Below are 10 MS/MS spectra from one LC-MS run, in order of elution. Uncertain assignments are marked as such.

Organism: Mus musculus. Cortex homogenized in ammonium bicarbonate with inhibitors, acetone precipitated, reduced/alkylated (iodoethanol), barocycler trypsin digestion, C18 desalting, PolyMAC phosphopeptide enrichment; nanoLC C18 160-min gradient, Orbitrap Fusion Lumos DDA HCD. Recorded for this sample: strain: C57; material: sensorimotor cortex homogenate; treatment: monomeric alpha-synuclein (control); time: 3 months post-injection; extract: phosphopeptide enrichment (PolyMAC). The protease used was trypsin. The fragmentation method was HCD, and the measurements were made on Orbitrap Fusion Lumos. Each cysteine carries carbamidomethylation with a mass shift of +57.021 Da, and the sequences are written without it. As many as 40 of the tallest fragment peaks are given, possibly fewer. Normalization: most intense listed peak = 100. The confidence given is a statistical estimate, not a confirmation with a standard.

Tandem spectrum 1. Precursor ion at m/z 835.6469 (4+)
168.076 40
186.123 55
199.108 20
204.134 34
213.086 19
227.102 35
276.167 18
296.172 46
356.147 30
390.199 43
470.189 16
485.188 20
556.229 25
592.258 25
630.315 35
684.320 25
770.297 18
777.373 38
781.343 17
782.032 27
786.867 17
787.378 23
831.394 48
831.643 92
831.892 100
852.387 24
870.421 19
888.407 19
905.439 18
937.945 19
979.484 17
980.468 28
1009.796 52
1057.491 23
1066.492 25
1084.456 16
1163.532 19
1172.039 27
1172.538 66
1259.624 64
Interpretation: QGKPEEEAKPDEQGQDEGKPEKQGKSDGEGK
P(correct): 60%
Runners-up: something else (prob. 40%)
Peak labels:
168.076 40 b2-H2O
186.123 55 y2-H2O
199.108 20 internal PE-CO
204.134 34 y2
213.086 19 internal PD
227.102 35 internal PE
276.167 18 ?
296.172 46 b3-H2O
356.147 30 internal PEE
390.199 43 y4
470.189 16 internal PDEQ
485.188 20 internal PEEE
556.229 25 internal PEEEA
592.258 25 y6
630.315 35 y12++
684.320 25 internal PEEEAK
770.297 18 ?
777.373 38 y8
781.343 17 b7-NH3
782.032 27 ?
786.867 17 ?
787.378 23 ?
831.394 48 p-NH3++++
831.643 92 p-NH3++++ iso1
831.892 100 p-NH3++++ iso2
852.387 24 ?
870.421 19 ?
888.407 19 y9-NH3
905.439 18 y9
937.945 19 ?
979.484 17 b9-H2O
980.468 28 b9-NH3
1009.796 52 ?
1057.491 23 y20-NH3++
1066.492 25 ?
1084.456 16 ?
1163.532 19 y22-NH3++
1172.039 27 y22++
1172.538 66 y22++ iso1
1259.624 64 y12

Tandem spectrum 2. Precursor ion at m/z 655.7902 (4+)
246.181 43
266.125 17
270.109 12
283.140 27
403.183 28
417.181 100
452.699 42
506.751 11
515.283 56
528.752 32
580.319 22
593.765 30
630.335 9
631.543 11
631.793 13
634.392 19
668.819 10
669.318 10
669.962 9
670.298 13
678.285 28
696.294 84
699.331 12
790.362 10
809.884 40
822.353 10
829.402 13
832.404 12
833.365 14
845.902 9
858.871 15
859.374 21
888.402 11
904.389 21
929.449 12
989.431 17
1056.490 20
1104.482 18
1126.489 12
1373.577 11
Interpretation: HQEETAHAPGQPLHCSTGS[+79.9663]PGDVK
P(correct): 75%
Runners-up: HQEETAHAPGQPLHCST[+79.9663]GSPGDVK (prob. 10%); HQEETAHAPGQPLHCS[+79.9663]TGSPGDVK (prob. 5%)
The fragments leave the site open.
Peak labels for the leading candidate:
246.181 43 y2
266.125 17 b2
270.109 12 internal PGD
283.140 27 internal PGQ
403.183 28 ?
417.181 100 b7++
452.699 42 b8++
506.751 11 ?
515.283 56 y5
528.752 32 ?
580.319 22 ?
593.765 30 b11++
630.335 9 internal PGQPLH
631.543 11 ?
631.793 13 ?
634.392 19 ?
668.819 10 y13-H3PO4++
669.318 10 y13-H3PO4++ iso1
669.962 9 ?
670.298 13 ?
678.285 28 b6-H2O
696.294 84 b6
699.331 12 ?
790.362 10 ?
809.884 40 y16-H3PO4++
822.353 10 ?
829.402 13 y9-H3PO4
832.404 12 ?
833.365 14 ?
845.902 9 ?
858.871 15 y16++
859.374 21 y16++ iso1
888.402 11 ?
904.389 21 b8
929.449 12 ?
989.431 17 y10-H3PO4
1056.490 20 ?
1104.482 18 y21-H2O++
1126.489 12 y11-H3PO4
1373.577 11 ?

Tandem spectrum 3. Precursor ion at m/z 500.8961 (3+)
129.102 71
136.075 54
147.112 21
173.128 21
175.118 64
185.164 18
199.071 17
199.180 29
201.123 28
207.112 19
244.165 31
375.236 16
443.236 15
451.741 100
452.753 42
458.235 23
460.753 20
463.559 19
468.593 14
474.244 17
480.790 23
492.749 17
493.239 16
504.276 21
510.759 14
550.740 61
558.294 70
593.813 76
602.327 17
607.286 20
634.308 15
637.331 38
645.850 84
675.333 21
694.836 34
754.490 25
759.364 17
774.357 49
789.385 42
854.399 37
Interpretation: ESALSRAS[+79.9663]DESLR
P(correct): 95%
Runners-up: none in contention
Formula: C56H98N19O27P; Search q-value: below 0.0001; Organism: Mus musculus
Peak labels:
129.102 71 ?
136.075 54 ?
147.112 21 ?
173.128 21 ?
175.118 64 y1
185.164 18 ?
199.071 17 b2-H2O
199.180 29 ?
201.123 28 ?
207.112 19 ?
244.165 31 ?
375.236 16 y3
443.236 15 ?
451.741 100 ?
452.753 42 ?
458.235 23 y8-H3PO4++
460.753 20 ?
463.559 19 ?
468.593 14 ?
474.244 17 ?
480.790 23 ?
492.749 17 ?
493.239 16 ?
504.276 21 y4
510.759 14 ?
550.740 61 y9++
558.294 70 y10-H3PO4++
593.813 76 y11-H3PO4++
602.327 17 ?
607.286 20 y10++
634.308 15 ?
637.331 38 y12-H3PO4++
645.850 84 ?
675.333 21 ?
694.836 34 ?
754.490 25 ?
759.364 17 y7-H3PO4
774.357 49 ?
789.385 42 ?
854.399 37 ?

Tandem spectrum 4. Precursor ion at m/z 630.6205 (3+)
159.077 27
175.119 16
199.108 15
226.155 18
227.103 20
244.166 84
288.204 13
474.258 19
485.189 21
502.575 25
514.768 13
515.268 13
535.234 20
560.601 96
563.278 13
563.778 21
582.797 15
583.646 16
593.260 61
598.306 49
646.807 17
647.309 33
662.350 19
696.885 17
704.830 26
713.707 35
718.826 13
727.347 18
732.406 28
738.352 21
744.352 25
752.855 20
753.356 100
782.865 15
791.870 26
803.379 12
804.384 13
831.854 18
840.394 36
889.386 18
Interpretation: LPEEEPS[+79.9663]PKDVDTEPK
P(correct): 90%
Runners-up: none in contention
Formula: C78H125N18O34P; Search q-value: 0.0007; Organism: Mus musculus
Peak labels:
159.077 27 ?
175.119 16 ?
199.108 15 ?
226.155 18 y2-H2O
227.103 20 ?
244.166 84 y2
288.204 13 ?
474.258 19 y4
485.189 21 ?
502.575 25 ?
514.768 13 y9++
515.268 13 y9++ iso1
535.234 20 b9-H2O++
560.601 96 ?
563.278 13 ?
563.778 21 ?
582.797 15 ?
583.646 16 ?
593.260 61 ?
598.306 49 ?
646.807 17 ?
647.309 33 ?
662.350 19 ?
696.885 17 ?
704.830 26 ?
713.707 35 ?
718.826 13 ?
727.347 18 ?
732.406 28 ?
738.352 21 ?
744.352 25 ?
752.855 20 ?
753.356 100 ?
782.865 15 ?
791.870 26 ?
803.379 12 y7
804.384 13 y7 iso1
831.854 18 y14-NH3++
840.394 36 ?
889.386 18 ?

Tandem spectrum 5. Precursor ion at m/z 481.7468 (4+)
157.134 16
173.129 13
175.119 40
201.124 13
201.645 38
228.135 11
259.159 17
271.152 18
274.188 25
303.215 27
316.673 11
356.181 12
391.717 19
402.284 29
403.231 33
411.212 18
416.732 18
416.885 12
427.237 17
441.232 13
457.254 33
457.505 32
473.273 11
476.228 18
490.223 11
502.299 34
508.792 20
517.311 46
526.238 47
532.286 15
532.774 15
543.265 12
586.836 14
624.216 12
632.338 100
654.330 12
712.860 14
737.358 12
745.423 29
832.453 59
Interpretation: M[+15.9949]KSVGILSPSY[+79.9663]TLLYR
P(correct): 55%
Runners-up: M[+15.9949]KSVGILSPSYT[+79.9663]LLYR (prob. 15%); M[+15.9949]KSVGILSPS[+79.9663]YTLLYR (prob. 10%); something else (prob. 20%)
The fragments leave the site open.
Peak labels for the leading candidate:
157.134 16 ?
173.129 13 ?
175.119 40 y1
201.124 13 ?
201.645 38 ?
228.135 11 ?
259.159 17 ?
271.152 18 ?
274.188 25 ?
303.215 27 ?
316.673 11 b6++
356.181 12 ?
391.717 19 ?
402.284 29 ?
403.231 33 ?
411.212 18 ?
416.732 18 b8++
416.885 12 ?
427.237 17 ?
441.232 13 ?
457.254 33 p-H3PO4++++
457.505 32 p-H3PO4++++ iso1
473.273 11 ?
476.228 18 ?
490.223 11 ?
502.299 34 ?
508.792 20 ?
517.311 46 ?
526.238 47 ?
532.286 15 ?
532.774 15 ?
543.265 12 ?
586.836 14 ?
624.216 12 ?
632.338 100 b6
654.330 12 ?
712.860 14 ?
737.358 12 b13++
745.423 29 b7
832.453 59 b8

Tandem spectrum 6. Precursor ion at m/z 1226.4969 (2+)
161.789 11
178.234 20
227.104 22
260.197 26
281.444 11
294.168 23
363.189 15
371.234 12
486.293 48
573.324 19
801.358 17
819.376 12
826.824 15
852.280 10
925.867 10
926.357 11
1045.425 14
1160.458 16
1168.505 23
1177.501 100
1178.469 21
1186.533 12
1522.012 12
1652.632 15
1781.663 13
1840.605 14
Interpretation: RHS[+79.9663]WHDEDDETFDESPELK
P(correct): 95%
Runners-up: none in contention
Formula: C101H143N28O42P; Organism: Mus musculus
Peak labels:
161.789 11 ?
178.234 20 ?
227.104 22 internal PE
260.197 26 y2
281.444 11 ?
294.168 23 b2
363.189 15 b3-H3PO4
371.234 12 y3-H2O
486.293 48 y4
573.324 19 y5
801.358 17 b6-H3PO4
819.376 12 ?
826.824 15 b13-H3PO4++
852.280 10 ?
925.867 10 ?
926.357 11 ?
1045.425 14 b8-H3PO4
1160.458 16 b9-H3PO4
1168.505 23 ?
1177.501 100 p-H3PO4++
1178.469 21 ?
1186.533 12 ?
1522.012 12 ?
1652.632 15 b13-H3PO4
1781.663 13 b14-H3PO4
1840.605 14 ?

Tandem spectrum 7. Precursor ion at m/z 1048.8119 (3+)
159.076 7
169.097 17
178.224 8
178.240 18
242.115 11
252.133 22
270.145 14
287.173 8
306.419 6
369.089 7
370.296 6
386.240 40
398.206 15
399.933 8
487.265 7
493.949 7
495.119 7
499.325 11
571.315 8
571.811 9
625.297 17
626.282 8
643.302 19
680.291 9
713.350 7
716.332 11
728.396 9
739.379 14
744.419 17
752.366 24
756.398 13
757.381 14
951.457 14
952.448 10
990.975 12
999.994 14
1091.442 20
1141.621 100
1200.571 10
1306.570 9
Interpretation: SAT[+79.9663]PATDGRAT[+79.9663]PATEESTVPATQSSALPAAK
P(correct): 50%
Runners-up: SATPAT[+79.9663]DGRAT[+79.9663]PATEESTVPATQSSALPAAK (prob. 10%); SAT[+79.9663]PATDGRATPATEES[+79.9663]TVPATQSSALPAAK (prob. 10%); something else (prob. 30%)
The fragments leave the site open.
Peak labels for the leading candidate:
159.076 7 b2
169.097 17 ?
178.224 8 ?
178.240 18 ?
242.115 11 b3-H3PO4
252.133 22 internal PAT-H2O
270.145 14 internal PAT
287.173 8 ?
306.419 6 ?
369.089 7 ?
370.296 6 ?
386.240 40 y4
398.206 15 internal PATQ
399.933 8 ?
487.265 7 y10++
493.949 7 ?
495.119 7 ?
499.325 11 y5
571.315 8 y12++
571.811 9 ?
625.297 17 ?
626.282 8 b7-H3PO4
643.302 19 ?
680.291 9 ?
713.350 7 ?
716.332 11 ?
728.396 9 ?
739.379 14 ?
744.419 17 y8
752.366 24 ?
756.398 13 ?
757.381 14 ?
951.457 14 ?
952.448 10 ?
990.975 12 ?
999.994 14 ?
1091.442 20 b11-H3PO4
1141.621 100 y12
1200.571 10 ?
1306.570 9 ?

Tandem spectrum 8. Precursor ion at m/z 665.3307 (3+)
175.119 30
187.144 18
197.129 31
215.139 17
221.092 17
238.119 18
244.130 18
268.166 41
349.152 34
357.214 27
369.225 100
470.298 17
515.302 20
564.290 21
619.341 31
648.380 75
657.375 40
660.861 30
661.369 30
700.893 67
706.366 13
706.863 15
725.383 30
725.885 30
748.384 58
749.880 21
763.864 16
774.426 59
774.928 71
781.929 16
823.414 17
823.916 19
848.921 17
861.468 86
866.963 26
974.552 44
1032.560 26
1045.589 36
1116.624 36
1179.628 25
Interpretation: YGQFSGLNPGGRPIT[+79.9663]PPR
P(correct): 90%
Runners-up: none in contention
Formula: C86H133N26O27P; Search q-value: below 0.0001; Organism: Mus musculus
Peak labels:
175.119 30 y1
187.144 18 ?
197.129 31 ?
215.139 17 ?
221.092 17 b2
238.119 18 ?
244.130 18 ?
268.166 41 ?
349.152 34 b3
357.214 27 ?
369.225 100 y3
470.298 17 ?
515.302 20 y10-H3PO4++
564.290 21 y10++
619.341 31 ?
648.380 75 ?
657.375 40 y13-H3PO4++
660.861 30 ?
661.369 30 ?
700.893 67 y14-H3PO4++
706.366 13 y13++
706.863 15 y13++ iso1
725.383 30 ?
725.885 30 ?
748.384 58 ?
749.880 21 y14++
763.864 16 ?
774.426 59 y15-H3PO4++
774.928 71 y15-H3PO4++ iso1
781.929 16 ?
823.414 17 y15++
823.916 19 y15++ iso1
848.921 17 ?
861.468 86 ?
866.963 26 y17-H3PO4++
974.552 44 ?
1032.560 26 ?
1045.589 36 ?
1116.624 36 ?
1179.628 25 ?
Another precursor seems to contribute: LTAALLESTANVK [z=2] - b2 215.139; b4 357.214; b5 470.298; y6 619.341; y7 748.384; y8 861.468; y9 974.552; y10 1045.589; y11 1116.624

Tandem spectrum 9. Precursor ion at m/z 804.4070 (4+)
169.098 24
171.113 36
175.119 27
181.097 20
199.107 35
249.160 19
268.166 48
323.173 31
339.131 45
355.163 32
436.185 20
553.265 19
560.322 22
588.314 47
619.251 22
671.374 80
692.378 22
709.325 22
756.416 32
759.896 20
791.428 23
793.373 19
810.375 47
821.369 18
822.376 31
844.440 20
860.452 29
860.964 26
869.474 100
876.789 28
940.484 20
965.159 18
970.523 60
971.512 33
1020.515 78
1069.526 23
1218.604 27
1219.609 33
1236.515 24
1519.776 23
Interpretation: GDLSQHATPLPTPAVLPGDS[+79.9663]PITPTPEQIGK
P(correct): 85%
Runners-up: something else (prob. 15%)
Formula: C139H225N36O49P; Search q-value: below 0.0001; Organism: Mus musculus
Peak labels:
169.098 24 ?
171.113 36 ?
175.119 27 ?
181.097 20 ?
199.107 35 ?
249.160 19 ?
268.166 48 internal PAV
323.173 31 ?
339.131 45 ?
355.163 32 b7++
436.185 20 ?
553.265 19 internal PTPEQ
560.322 22 ?
588.314 47 ?
619.251 22 ?
671.374 80 y6
692.378 22 ?
709.325 22 b7
756.416 32 ?
759.896 20 y15-H3PO4++
791.428 23 b16-NH3++
793.373 19 ?
810.375 47 b8
821.369 18 ?
822.376 31 ?
844.440 20 ?
860.452 29 ?
860.964 26 ?
869.474 100 y8
876.789 28 ?
940.484 20 ?
965.159 18 ?
970.523 60 y9
971.512 33 ?
1020.515 78 b10
1069.526 23 ?
1218.604 27 b12
1219.609 33 b12 iso1
1236.515 24 ?
1519.776 23 ?

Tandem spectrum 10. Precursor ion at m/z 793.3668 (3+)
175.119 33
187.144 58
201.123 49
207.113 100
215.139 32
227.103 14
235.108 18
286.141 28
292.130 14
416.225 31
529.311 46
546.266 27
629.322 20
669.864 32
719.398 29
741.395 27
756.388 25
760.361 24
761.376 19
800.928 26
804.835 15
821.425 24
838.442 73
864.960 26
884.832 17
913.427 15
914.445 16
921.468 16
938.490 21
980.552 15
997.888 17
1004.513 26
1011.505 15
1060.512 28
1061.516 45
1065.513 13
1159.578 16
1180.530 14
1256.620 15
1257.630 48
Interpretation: SFGSGTELGHWVTT[+79.9663]PPDIPGSR
P(correct): 70%
Runners-up: SFGSGTELGHWVT[+79.9663]TPPDIPGSR (prob. 15%); something else (prob. 15%)
The fragments leave the site open.
Organism: Mus musculus
Peak labels for the leading candidate:
175.119 33 y1
187.144 58 ?
201.123 49 ?
207.113 100 a2
215.139 32 ?
227.103 14 ?
235.108 18 b2
286.141 28 ?
292.130 14 b3
416.225 31 y4
529.311 46 y5
546.266 27 ?
629.322 20 ?
669.864 32 ?
719.398 29 ?
741.395 27 y7
756.388 25 ?
760.361 24 ?
761.376 19 ?
800.928 26 ?
804.835 15 ?
821.425 24 ?
838.442 73 y8
864.960 26 ?
884.832 17 ?
913.427 15 ?
914.445 16 ?
921.468 16 ?
938.490 21 ?
980.552 15 ?
997.888 17 ?
1004.513 26 ?
1011.505 15 ?
1060.512 28 ?
1061.516 45 ?
1065.513 13 ?
1159.578 16 ?
1180.530 14 ?
1256.620 15 ?
1257.630 48 ?